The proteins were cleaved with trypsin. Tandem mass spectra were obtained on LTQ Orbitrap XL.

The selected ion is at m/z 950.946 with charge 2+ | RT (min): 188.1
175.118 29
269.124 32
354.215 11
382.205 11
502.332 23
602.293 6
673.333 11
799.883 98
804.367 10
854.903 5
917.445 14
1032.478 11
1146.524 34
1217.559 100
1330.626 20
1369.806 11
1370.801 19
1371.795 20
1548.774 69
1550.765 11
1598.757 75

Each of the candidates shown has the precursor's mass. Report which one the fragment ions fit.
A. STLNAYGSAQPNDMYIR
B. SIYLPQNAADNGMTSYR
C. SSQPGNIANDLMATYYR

C
b and y ions matched: 1 for A, 1 for B and 10 for C.

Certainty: 0.99
Fragment matches:
y1 175.118
int(PGN) 269.124
int(PGNI) 382.205
y4 602.293
y5 673.333
y14^2+ 799.883
y6 804.367
y15-H2O^2+ 854.903
y7 917.445
y8 1032.478
y9 1146.524
y10 1217.559
y14 1598.757